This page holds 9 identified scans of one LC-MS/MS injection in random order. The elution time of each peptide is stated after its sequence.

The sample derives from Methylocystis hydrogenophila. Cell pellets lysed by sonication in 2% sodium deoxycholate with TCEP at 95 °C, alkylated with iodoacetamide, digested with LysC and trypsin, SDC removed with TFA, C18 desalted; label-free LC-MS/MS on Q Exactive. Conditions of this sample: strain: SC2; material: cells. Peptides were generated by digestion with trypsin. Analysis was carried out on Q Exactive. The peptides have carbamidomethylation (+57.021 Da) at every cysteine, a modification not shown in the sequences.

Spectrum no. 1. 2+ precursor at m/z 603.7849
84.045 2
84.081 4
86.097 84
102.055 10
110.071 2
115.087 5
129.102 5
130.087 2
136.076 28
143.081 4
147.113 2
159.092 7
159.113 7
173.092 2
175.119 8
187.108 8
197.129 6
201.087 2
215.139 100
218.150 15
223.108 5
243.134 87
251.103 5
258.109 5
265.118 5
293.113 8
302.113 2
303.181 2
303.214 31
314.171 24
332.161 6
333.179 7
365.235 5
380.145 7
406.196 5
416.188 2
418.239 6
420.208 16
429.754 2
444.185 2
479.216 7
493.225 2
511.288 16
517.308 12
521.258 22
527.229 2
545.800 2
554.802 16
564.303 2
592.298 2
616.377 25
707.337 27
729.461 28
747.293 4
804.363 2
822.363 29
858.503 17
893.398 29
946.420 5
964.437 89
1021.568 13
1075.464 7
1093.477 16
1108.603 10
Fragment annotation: 147.113 -> y1 +K, 218.150 -> y2 +A, 333.179 -> y3 +D, 420.208 -> y4 +S, 521.258 -> y5 +T, 707.337 -> y6 +W, 822.363 -> y7 +D, 893.398 -> y8 +A, 964.437 -> y9 +A, 1093.477 -> y10 +E, 243.134 -> b2 +LE, 314.171 -> b3 +A, 129.102 -> y1-H2O, 130.087 -> y1-NH3, 946.420 -> y9-H2O, 1075.464 -> y10-H2O, 215.139 -> a2, 115.087 -> AA-CO internal, 143.081 -> AA internal, 173.092 -> EA-CO internal, 201.087 -> EA internal, 258.109 -> AAD internal, 302.113 -> DW internal, 444.185 -> AADW internal, 84.045 -> Imm-E-H2O, 84.081 -> Imm-K-NH3, 86.097 -> Imm-L/I, 102.055 -> Imm-E, 159.092 -> Imm-W
Peptide candidates:
#1 LEAADWTSDAK: confident, 99%
Probable second peptide in the scan: VSYELVVDKR (2+), giving 175.119 -> y1, 187.108 -> b2, 303.214 -> y2, 418.239 -> y3, 479.216 -> b4, 517.308 -> y4, 592.298 -> b5, 616.377 -> y5, 729.461 -> y6, 858.503 -> y7, 1021.568 -> y8, 1108.603 -> y9
Eluted at 44.5 min

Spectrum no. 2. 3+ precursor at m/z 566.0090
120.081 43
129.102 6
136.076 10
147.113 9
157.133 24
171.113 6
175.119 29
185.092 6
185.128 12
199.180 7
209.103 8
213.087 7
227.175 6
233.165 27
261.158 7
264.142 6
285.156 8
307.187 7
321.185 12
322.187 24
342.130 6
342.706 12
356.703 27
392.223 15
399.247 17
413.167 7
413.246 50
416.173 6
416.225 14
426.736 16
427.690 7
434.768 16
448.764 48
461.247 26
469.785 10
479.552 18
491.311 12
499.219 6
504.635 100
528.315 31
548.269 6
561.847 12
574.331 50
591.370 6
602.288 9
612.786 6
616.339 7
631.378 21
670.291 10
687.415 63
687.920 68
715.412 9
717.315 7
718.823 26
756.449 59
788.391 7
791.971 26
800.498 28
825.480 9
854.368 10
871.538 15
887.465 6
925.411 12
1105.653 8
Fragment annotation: 175.119 -> y1 +R, 461.247 -> y4 +NTA, 574.331 -> y5 +I, 687.415 -> y6 +L, 800.498 -> y7 +I, 871.538 -> y8 +A, 1105.653 -> y10 +PH, 631.378 -> y11++ +R, 687.920 -> y12++ +L, 756.449 -> y13++ +H, 504.635 -> y13+++, 791.971 -> y14++ +A, 528.315 -> y14+++, 185.128 -> b2 +LA, 322.187 -> b3 +H, 591.370 -> b5 +LR, 825.480 -> b7 +PH, 413.246 -> b7++, 448.764 -> b8++ +A, 561.847 -> b10++ +IL, 157.133 -> a2, 199.180 -> IL-CO internal, 209.103 -> AH internal, 227.175 -> IL internal
Peptide candidates:
#1 LAHLRPHAILINTAR: confident, 99%
Eluted at 43.8 min

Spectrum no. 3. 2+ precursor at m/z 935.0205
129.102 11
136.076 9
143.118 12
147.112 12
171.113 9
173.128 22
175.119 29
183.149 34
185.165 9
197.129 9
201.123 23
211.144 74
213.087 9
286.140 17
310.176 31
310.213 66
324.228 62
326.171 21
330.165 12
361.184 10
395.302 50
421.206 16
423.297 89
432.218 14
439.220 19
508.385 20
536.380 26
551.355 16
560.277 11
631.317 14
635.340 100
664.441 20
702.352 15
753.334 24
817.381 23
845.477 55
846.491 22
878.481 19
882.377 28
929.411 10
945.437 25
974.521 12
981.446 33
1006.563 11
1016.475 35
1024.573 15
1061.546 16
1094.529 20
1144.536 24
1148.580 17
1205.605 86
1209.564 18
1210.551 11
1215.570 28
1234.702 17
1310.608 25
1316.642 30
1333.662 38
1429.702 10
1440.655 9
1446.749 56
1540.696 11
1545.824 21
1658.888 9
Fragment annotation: 147.112 -> y1 +K, 310.176 -> y2 +Y, 439.220 -> y3 +E, 635.340 -> y5 +PV, 845.477 -> y7 +PL, 974.521 -> y8 +E, 1061.546 -> y9 +S, 1148.580 -> y10 +S, 1205.605 -> y11 +G, 1333.662 -> y12 +Q, 1446.749 -> y13 +L, 1545.824 -> y14 +V, 1658.888 -> y15 +L, 878.481 -> y16++ +P, 211.144 -> b2 +LP, 324.228 -> b3 +L, 423.297 -> b4 +V, 536.380 -> b5 +L, 664.441 -> b6 +Q, 1024.573 -> b10, 1234.702 -> b12 +PL, 129.102 -> y1-H2O, 421.206 -> y3-H2O, 1316.642 -> y12-NH3, 1006.563 -> b10-H2O, 183.149 -> a2, 395.302 -> a4, 508.385 -> a5, 197.129 -> PV internal, 310.213 -> PLV internal, 326.171 -> PVE internal, 551.355 -> PLVLQ internal, 136.076 -> Imm-Y
Peptide candidates:
#1 LPLVLQGSSEPLPVEYK: confident, 99%
Eluted at 89.3 min

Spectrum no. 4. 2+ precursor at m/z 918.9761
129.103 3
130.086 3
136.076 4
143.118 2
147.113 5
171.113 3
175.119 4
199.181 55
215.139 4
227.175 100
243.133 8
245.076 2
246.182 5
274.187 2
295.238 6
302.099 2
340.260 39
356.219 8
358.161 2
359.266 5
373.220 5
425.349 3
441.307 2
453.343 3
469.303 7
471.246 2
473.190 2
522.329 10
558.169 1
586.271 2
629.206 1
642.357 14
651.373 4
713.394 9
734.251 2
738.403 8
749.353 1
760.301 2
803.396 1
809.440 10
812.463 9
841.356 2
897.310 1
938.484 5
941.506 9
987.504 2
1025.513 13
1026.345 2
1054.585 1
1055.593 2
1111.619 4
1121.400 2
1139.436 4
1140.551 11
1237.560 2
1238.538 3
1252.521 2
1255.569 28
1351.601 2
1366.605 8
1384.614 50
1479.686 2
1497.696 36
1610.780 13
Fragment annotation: 147.113 -> y1 +K, 246.182 -> y2 +V, 359.266 -> y3 +L, 522.329 -> y4 +Y, 651.373 -> y5 +E, 738.403 -> y6 +S, 809.440 -> y7 +A, 938.484 -> y8 +E, 1025.513 -> y9 +S, 1140.551 -> y10 +D, 1255.569 -> y11 +D, 1384.614 -> y12 +E, 1497.696 -> y13 +I, 749.353 -> y13++, 1610.780 -> y14 +I, 227.175 -> b2 +IL, 340.260 -> b3 +I, 453.343 -> b4 +I, 129.103 -> y1-H2O, 130.086 -> y1-NH3, 1237.560 -> y11-H2O, 1238.538 -> y11-NH3, 1366.605 -> y12-H2O, 1479.686 -> y13-H2O, 199.181 -> a2, 425.349 -> a4, 215.139 -> IE-CO internal, 243.133 -> IE internal, 245.076 -> ED internal, 356.219 -> IIE internal, 358.161 -> IED internal, 469.303 -> LIIE internal, 471.246 -> IIED internal, 473.190 -> IEDD internal, 136.076 -> Imm-Y
Peptide candidates:
#1 ILIIEDDSEASEYLVK: confident, 99%
Eluted at 84.9 min

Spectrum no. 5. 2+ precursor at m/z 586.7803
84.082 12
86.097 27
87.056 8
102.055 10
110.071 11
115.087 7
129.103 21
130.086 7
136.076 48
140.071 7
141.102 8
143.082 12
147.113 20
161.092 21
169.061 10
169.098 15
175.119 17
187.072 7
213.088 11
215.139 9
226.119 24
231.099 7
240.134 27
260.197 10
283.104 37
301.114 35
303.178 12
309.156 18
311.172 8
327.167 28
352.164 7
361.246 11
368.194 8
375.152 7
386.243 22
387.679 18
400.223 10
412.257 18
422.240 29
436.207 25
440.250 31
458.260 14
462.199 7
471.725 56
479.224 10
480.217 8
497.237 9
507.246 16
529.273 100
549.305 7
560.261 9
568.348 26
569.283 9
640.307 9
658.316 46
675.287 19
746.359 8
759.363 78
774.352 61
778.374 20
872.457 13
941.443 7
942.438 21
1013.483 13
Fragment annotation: 175.119 -> y1 +R, 303.178 -> y3 +AG, 529.273 -> y5 +PE, 658.316 -> y6 +E, 759.363 -> y7 +T, 872.457 -> y8 +L, 187.072 -> b2 +EG, 301.114 -> b3 +N, 640.307 -> y6-H2O, 169.061 -> b2-H2O, 283.104 -> b3-H2O, 497.237 -> b5-H2O, 102.055 -> a1, 86.097 -> Imm-L/I, 87.056 -> Imm-N
Peptide candidates:
#1 EGNLTEPEAGR: confident, 99%
Probable second peptide in the scan: DVHAHDVPAAAA (2+), giving 161.092 -> y2, 352.164 -> b3, 560.261 -> b5, 675.287 -> b6, 774.352 -> b7, 942.438 -> b9, 1013.483 -> b10
Eluted at 23.9 min

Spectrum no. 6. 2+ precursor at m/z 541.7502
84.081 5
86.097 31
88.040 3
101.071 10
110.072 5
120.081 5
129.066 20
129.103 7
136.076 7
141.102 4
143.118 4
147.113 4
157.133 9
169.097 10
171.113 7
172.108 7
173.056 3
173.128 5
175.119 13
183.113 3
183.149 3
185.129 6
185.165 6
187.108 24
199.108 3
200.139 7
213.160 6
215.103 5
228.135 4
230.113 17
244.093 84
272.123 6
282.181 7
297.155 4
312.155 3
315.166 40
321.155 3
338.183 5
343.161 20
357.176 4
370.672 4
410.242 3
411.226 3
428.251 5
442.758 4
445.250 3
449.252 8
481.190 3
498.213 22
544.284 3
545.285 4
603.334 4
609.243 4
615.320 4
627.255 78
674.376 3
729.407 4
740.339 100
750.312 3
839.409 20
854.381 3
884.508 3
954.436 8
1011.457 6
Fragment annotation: 175.119 -> y1 +R, 338.183 -> y2 +Y, 498.213 -> y3 +C, 627.255 -> y4 +E, 740.339 -> y5 +I, 370.672 -> y5++, 839.409 -> y6 +V, 954.436 -> y7 +D, 1011.457 -> y8 +G, 129.066 -> b2 +AG, 244.093 -> b3 +D, 343.161 -> b4 +V, 321.155 -> y2-NH3, 481.190 -> y3-NH3, 609.243 -> y4-H2O, 101.071 -> a2, 315.166 -> a4, 173.056 -> GD internal, 185.165 -> VI-CO internal, 187.108 -> DV-CO internal, 213.160 -> VI internal, 215.103 -> DV internal, 272.123 -> GDV internal, 86.097 -> Imm-L/I, 88.040 -> Imm-D, 136.076 -> Imm-Y
Peptide candidates:
#1 AGDVIECYR: confident, 99%
Eluted at 37.1 min

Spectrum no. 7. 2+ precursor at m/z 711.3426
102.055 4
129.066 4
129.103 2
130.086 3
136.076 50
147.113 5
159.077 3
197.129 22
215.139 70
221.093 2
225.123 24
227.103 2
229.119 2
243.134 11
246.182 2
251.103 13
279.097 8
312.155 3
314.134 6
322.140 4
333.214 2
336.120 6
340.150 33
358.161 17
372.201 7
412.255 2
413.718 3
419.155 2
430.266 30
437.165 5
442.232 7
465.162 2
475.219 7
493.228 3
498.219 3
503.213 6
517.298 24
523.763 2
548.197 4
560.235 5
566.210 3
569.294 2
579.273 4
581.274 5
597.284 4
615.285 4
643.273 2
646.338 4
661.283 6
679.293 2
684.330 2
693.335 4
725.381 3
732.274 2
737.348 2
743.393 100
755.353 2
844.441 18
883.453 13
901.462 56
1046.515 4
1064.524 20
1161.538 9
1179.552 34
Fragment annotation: 147.113 -> y1 +K, 246.182 -> y2 +V, 333.214 -> y3 +S, 430.266 -> y4 +P, 517.298 -> y5 +S, 646.338 -> y6 +E, 743.393 -> y7 +P, 372.201 -> y7++, 844.441 -> y8 +T, 901.462 -> y9 +G, 1064.524 -> y10 +Y, 1179.552 -> y11 +D, 243.134 -> b2 +EI, 358.161 -> b3 +D, 679.293 -> b6 +YGT, 129.103 -> y1-H2O, 130.086 -> y1-NH3, 412.255 -> y4-H2O, 725.381 -> y7-H2O, 413.718 -> y8-H2O++, 883.453 -> y9-H2O, 442.232 -> y9-H2O++, 1046.515 -> y10-H2O, 523.763 -> y10-H2O++, 1161.538 -> y11-H2O, 581.274 -> y11-H2O++, 225.123 -> b2-H2O, 340.150 -> b3-H2O, 503.213 -> b4-H2O, 560.235 -> b5-H2O, 661.283 -> b6-H2O, 102.055 -> a1, 215.139 -> a2, 159.077 -> GT internal, 221.093 -> YG internal, 227.103 -> PE internal, 229.119 -> ID internal, 251.103 -> DY-CO internal, 279.097 -> DY internal, 314.134 -> PES internal, 322.140 -> YGT internal, 336.120 -> DYG internal, 437.165 -> DYGT internal, 498.219 -> PESPS internal, 597.284 -> PESPSV internal, 136.076 -> Imm-Y
Peptide candidates:
#1 EIDYGTPESPSVK: confident, 99%
Eluted at 42.3 min

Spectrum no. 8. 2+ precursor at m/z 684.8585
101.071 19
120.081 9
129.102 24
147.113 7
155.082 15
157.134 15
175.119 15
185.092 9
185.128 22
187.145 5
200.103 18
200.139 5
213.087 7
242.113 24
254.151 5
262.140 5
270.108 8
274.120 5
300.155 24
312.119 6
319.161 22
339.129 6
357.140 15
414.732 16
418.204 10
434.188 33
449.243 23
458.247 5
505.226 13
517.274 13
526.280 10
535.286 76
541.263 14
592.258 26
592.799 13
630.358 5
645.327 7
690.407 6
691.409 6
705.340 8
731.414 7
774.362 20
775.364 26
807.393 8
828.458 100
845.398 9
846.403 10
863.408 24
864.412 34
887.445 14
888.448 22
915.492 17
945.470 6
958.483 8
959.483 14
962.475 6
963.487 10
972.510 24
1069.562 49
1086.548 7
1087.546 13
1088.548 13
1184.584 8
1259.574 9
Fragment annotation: 175.119 -> y1 +R, 418.204 -> y3 +QD, 517.274 -> y4 +V, 630.358 -> y5 +L, 828.458 -> y7 +PT, 414.732 -> y7++, 915.492 -> y8 +S, 458.247 -> y8++, 972.510 -> y9 +G, 1069.562 -> y10 +P, 535.286 -> y10++, 1184.584 -> y11 +D, 592.799 -> y11++, 185.128 -> b2 +LA, 300.155 -> b3 +D, 541.263 -> b6 +PGS, 449.243 -> y8-H2O++, 526.280 -> y10-H2O++, 157.134 -> a2, 155.082 -> PG internal, 185.092 -> SP internal, 213.087 -> DP internal, 242.113 -> PGS internal, 270.108 -> DPG internal, 357.140 -> DPGS internal, 101.071 -> Imm-Q
Peptide candidates:
#1 LADPGSPTLVQDR: confident, 99%
Eluted at 45.4 min

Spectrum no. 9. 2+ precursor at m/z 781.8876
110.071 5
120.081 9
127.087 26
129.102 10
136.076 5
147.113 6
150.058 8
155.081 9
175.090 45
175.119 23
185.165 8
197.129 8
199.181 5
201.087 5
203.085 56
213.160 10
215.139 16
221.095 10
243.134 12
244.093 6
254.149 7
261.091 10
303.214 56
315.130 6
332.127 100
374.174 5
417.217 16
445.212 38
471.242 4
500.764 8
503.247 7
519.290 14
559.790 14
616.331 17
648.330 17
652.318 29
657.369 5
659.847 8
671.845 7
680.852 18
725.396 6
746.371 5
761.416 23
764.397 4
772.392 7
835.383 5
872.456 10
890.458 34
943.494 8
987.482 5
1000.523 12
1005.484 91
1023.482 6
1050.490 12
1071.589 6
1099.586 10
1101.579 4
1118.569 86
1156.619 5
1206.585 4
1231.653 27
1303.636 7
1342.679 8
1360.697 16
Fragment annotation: 175.119 -> y1 +R, 303.214 -> y2 +K, 519.290 -> y4 +TD, 648.330 -> y5 +E, 761.416 -> y6 +L, 890.458 -> y7 +E, 1005.484 -> y8 +D, 503.247 -> y8++, 1118.569 -> y9 +I, 559.790 -> y9++, 1231.653 -> y10 +I, 616.331 -> y10++, 1360.697 -> y11 +E, 680.852 -> y11++, 746.371 -> y12++ +M, 203.085 -> b2 +AM, 332.127 -> b3 +E, 445.212 -> b4 +I, 987.482 -> y8-H2O, 1342.679 -> y11-H2O, 671.845 -> y11-H2O++, 175.090 -> a2, 417.217 -> a4, 215.139 -> EI-CO internal, 243.134 -> EI internal, 261.091 -> ME internal, 374.174 -> MEI internal, 471.242 -> EIID internal
Peptide candidates:
#1 AMEIIDELETDKR: confident, 99%
Eluted at 69.1 min